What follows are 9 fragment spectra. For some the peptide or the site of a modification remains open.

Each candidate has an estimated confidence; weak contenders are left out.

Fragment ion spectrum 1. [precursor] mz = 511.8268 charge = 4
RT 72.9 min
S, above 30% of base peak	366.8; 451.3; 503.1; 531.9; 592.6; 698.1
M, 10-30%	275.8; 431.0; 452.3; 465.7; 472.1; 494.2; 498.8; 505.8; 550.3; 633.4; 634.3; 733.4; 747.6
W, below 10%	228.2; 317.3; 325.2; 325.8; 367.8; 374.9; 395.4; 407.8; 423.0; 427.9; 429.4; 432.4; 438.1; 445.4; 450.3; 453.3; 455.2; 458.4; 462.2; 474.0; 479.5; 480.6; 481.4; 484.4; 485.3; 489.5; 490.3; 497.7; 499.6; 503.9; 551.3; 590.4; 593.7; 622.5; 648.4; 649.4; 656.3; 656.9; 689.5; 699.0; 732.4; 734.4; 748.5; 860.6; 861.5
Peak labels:
275.8  y2++
317.3  b4++
325.2  y3++
366.8  b5++
451.3  y1+
452.3  y1+ isotope
550.3  y2+
551.3  y2+ isotope
592.6  y8++
633.4  b4+
634.3  b4+ isotope
698.1  b11++
732.4  b5+
747.6  b12++
860.6  b6+
Interpretation: (tmtpro)-AASVVQPQPLVVVK(tmtpro) as its M+1 isotope
How sure: 0.99
Formula: C82[13C]14H165N19[15N]4O24; Calculated monoisotopic mass: 2042.2749 Da; Bond coverage: 6 of 13

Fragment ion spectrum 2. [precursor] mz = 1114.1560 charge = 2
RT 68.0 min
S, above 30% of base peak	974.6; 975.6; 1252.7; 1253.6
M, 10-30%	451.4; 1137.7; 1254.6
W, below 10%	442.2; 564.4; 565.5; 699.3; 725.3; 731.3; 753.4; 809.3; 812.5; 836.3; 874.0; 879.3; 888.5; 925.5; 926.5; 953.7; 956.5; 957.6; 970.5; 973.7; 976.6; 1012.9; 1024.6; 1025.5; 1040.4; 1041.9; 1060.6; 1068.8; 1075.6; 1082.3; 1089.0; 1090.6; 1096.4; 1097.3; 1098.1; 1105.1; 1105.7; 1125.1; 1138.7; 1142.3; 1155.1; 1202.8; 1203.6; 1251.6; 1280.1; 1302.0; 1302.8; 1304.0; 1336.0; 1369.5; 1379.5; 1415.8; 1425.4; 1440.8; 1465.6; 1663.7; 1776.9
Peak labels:
442.2  b1+
451.4  y1+
564.4  y2+
699.3  b3+
812.5  b4+
925.5  b5+
926.5  b5+ isotope
956.5  y6-H2O+
957.6  y6-NH3+
974.6  y6+
1024.6  b6+
1137.7  b7+
1138.7  b7+ isotope
1202.8  y8+
1252.7  b8+
Interpretation: (tmtpro)-HEQILVLDPPTDLK(tmtpro) as its M+1 isotope
How sure: 0.99
Formula: C89[13C]14H170N20[15N]4O29; Calculated monoisotopic mass: 2225.2917 Da; Bond coverage: 9 of 13

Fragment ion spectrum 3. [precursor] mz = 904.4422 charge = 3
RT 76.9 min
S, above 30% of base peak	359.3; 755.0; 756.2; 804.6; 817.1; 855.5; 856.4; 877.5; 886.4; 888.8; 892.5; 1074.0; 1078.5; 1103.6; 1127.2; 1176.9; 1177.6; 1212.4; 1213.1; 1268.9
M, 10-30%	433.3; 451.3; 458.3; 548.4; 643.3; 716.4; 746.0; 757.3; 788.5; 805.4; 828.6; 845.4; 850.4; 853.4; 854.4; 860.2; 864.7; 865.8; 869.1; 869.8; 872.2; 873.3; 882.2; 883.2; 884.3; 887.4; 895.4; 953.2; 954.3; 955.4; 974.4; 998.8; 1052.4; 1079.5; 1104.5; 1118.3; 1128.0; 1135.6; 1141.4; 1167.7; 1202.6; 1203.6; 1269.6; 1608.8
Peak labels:
359.3  y3+
433.3  b1+
458.3  y4+
716.4  y6+
746.0  b12-H2O++
755.0  b12++
788.5  y13++ or b5-NH3+
804.6  b13++
817.1  y14++
845.4  y7+
869.1  b14++
892.5  b6+
953.2  y17++
974.4  y8+
1078.5  b8+
1079.5  b8+ isotope
1103.6  y9+
1104.5  y9+ isotope
1127.2  b18++
1135.6  b9+
1167.7  b19-H2O++
1176.9  b19++
1202.6  y10+
1203.6  y10+ isotope
1212.4  b20++
1268.9  b21++
Interpretation: (tmtpro)-QLGDSSGEGPEFVEEEEEVALR as its M+1 isotope
How sure: 0.99
Formula: C109[13C]7H181N27[15N]2O45; Calculated monoisotopic mass: 2709.2942 Da; Bond coverage: 14 of 21

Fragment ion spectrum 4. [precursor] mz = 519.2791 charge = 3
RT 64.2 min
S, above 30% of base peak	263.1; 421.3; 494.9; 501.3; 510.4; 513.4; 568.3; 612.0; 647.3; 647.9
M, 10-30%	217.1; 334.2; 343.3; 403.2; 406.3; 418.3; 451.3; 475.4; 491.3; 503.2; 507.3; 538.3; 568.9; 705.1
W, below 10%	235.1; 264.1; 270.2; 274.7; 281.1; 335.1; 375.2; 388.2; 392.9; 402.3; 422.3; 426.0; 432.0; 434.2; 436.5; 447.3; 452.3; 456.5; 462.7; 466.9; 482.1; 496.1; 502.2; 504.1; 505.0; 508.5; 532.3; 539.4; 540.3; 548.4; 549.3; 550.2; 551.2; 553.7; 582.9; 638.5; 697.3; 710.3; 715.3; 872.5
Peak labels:
235.1  a2+
263.1  b2+
334.2  b3+
343.3  y3++
403.2  b4-H2O+
421.3  y5++ or b4+
434.2  y1-NH3+
451.3  y1+
452.3  y1+ isotope
494.9  y6++
513.4  p-H2O+++
548.4  y2+
568.3  b5+ or y7++
612.0  y8++
647.3  y9++
705.1  y10++
715.3  b6+
Interpretation: FDASFFGVHPK(tmtpro)
How sure: 0.99
Formula: C69[13C]7H107N15[15N]2O18; Calculated monoisotopic mass: 1554.8156 Da; Bond coverage: 8 of 10

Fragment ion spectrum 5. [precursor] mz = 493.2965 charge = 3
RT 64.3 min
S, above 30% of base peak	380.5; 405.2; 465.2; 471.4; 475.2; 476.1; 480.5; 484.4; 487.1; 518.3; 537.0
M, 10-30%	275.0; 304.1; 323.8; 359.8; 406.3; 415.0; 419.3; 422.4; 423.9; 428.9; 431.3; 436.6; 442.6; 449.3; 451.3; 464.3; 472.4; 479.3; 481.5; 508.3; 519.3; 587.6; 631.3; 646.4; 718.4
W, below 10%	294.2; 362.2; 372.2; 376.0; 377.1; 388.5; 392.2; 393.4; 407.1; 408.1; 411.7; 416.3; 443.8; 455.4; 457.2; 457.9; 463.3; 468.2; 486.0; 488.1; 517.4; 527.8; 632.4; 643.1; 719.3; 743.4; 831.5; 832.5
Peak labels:
304.1  y2+
359.8  y6++
405.2  y3+
416.3  y7++
419.3  b1+
423.9  b5++
471.4  b6-H2O++ or y8-H2O++
480.5  y8++ or b6++
487.1  p-H2O+++
518.3  y4+ or b2+
527.8  b7-H2O++
537.0  b7++
587.6  b8++
631.3  y5+
646.4  b3+
718.4  y6+
719.3  y6+ isotope
831.5  y7+
Interpretation: (tmtpro)-NVQLSLLTER as its M+1 isotope
How sure: 0.99
Formula: C58[13C]7H114N16[15N]2O20; Calculated monoisotopic mass: 1475.8632 Da; Bond coverage: 6 of 9

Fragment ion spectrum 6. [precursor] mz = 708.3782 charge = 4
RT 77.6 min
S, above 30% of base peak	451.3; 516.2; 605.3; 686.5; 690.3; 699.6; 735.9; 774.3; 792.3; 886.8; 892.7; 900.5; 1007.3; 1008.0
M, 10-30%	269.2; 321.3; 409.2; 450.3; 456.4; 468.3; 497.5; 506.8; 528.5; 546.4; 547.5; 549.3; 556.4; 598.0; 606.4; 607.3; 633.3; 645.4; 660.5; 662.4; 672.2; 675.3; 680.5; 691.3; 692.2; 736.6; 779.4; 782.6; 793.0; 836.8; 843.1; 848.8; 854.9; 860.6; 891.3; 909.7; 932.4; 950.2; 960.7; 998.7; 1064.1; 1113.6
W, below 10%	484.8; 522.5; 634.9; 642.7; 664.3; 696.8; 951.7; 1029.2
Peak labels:
269.2  y2+
409.2  y7++
450.3  y4-H2O+
456.4  b5++
468.3  y4+
506.8  b6++
516.2  y9++
546.4  b2+
556.4  b7++
605.3  y5+
606.4  y5+ isotope
645.4  b3+
686.5  y18+++
735.9  b10++
774.3  b4+
792.3  b11++
843.1  b12++
860.6  y15++
892.7  b21+++
900.5  b13++
932.4  y8+
950.2  b14++
960.7  y17++
1007.3  b15++
1029.2  y18++
1064.1  b16++
1113.6  b17++
Interpretation: (tmtpro)-LQVEHTVTEEITDVDLVHAQIH
How sure: 0.99
Formula: C118[13C]7H201N31[15N]2O41; Calculated monoisotopic mass: 2829.4833 Da; Bond coverage: 17 of 21

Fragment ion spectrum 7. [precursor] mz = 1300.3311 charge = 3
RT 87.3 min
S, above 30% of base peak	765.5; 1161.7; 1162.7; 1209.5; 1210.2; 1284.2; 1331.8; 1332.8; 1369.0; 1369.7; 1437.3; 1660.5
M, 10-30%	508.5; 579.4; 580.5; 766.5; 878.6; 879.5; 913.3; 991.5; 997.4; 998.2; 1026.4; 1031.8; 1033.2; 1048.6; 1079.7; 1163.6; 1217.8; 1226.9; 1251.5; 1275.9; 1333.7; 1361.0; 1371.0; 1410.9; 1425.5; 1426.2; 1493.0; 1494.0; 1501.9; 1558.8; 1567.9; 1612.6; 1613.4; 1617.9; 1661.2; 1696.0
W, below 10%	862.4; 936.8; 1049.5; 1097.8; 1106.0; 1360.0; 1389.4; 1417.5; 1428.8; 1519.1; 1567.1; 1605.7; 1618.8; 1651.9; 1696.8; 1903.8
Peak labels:
508.5  y2+
579.4  y3+
765.5  y4+
766.5  y4+ isotope
862.4  b5+
878.6  y5+
991.5  y6+
997.4  y17++
1033.2  y18++
1048.6  b7+
1049.5  b7+ isotope
1161.7  b8+
1162.7  b8+ isotope
1331.8  b10+
1332.8  b10+ isotope
1369.0  y26++
1425.5  y27++
1428.8  b11-H2O+
1567.1  b30++
1617.9  b13+
Interpretation: (tmtpro)-LENNSSVLGLN(deam)GNSGAAGGGGGWNDNTSLLWAGK(tmtpro) as its M+2 isotope
How sure: 0.50
Alternatives: (tmtpro)-LENNSSVLGLNGN(deam)SGAAGGGGGWNDNTSLLWAGK(tmtpro) as its M+2 isotope [0.25]

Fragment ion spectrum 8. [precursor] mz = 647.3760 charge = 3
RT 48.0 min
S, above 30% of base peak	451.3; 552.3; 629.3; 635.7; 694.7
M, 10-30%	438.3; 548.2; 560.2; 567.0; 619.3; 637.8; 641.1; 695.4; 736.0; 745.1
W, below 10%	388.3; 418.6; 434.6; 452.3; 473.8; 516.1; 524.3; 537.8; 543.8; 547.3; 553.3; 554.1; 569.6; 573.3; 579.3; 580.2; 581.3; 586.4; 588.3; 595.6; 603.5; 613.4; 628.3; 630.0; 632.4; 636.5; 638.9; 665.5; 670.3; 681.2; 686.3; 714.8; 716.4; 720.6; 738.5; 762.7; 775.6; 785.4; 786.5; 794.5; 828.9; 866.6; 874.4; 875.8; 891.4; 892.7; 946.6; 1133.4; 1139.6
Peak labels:
451.3  y1+
452.3  y1+ isotope
548.2  b2+
552.3  y2+
553.3  y2+ isotope
629.3  b9-H2O++ or b3-H2O+
641.1  p-H2O+++
665.5  y3+
694.7  b10++
736.0  b11-H2O++
745.1  b11++
866.6  y5+
874.4  b5+
Interpretation: (tmtpro)-ENVQVAQSNLTK(tmtpro) as its M+1 isotope
How sure: 0.98
Formula: C71[13C]14H145N19[15N]4O27; Calculated monoisotopic mass: 1938.1031 Da; Bond coverage: 6 of 11

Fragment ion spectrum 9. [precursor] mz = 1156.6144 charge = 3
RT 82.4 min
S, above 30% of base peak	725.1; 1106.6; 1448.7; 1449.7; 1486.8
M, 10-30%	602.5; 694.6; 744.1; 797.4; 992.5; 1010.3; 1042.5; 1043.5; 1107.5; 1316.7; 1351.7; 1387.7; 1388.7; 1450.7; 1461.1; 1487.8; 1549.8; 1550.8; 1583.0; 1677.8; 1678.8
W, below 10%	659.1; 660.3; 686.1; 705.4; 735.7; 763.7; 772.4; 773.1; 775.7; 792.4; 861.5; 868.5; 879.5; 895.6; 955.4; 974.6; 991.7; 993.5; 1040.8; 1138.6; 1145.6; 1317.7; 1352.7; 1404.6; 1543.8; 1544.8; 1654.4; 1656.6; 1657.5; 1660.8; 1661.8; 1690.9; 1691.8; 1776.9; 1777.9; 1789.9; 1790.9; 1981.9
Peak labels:
602.5  b10++
659.1  b11++
705.4  b5+
725.1  y13++
744.1  b13++
772.4  b14++
792.4  b6+
797.4  y6+
861.5  b7-H2O+
868.5  y7+
879.5  b7+
895.6  b16++
955.4  y8+
974.6  b8-H2O+
992.5  b8+
993.5  b8+ isotope
1010.3  b18++
1040.8  y19++
1042.5  y9+
1043.5  y9+ isotope
1106.6  b9+
1107.5  b9+ isotope
1138.6  y10-NH3+
1316.7  b11+
1317.7  b11+ isotope
1351.7  y12+
1352.7  y12+ isotope
1387.7  b12+
1388.7  b12+ isotope
1448.7  y13+
1449.7  y13+ isotope
1461.1  b27++
1486.8  b13+
1487.8  b13+ isotope
1543.8  b14+
1544.8  b14+ isotope
1549.8  y14+
1550.8  y14+ isotope
1660.8  y15-NH3+
1661.8  y15-NH3+ isotope
1677.8  y15+
1678.8  y15+ isotope
1690.9  b15+
1691.8  b15+ isotope
1776.9  y16+
1777.9  y16+ isotope
1789.9  b16+
1790.9  b16+ isotope
Interpretation: (tmtpro)-GAGNTSSLNPLAVGFVQTPPVISSAHIQDER as its M+1 isotope
How sure: 0.80
Alternatives: (tmtpro)-GAGNTSSLNPLAVGFVQ(deam)TPPVISSAHIQDER [0.15]

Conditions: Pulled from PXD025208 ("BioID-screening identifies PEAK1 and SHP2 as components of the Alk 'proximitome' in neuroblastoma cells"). In terms of species, the sample is from Homo sapiens. Experimental condition: strain: neuroblastoma cell line expressing inducible ALK-BirA*; material: cells; extract: streptavidin pull-down of biotinylated proteins. The protease used was trypsin. Precursors were fragmented using CID; instrument: Orbitrap Fusion Lumos. Fragment tolerance: 0.5 m/z.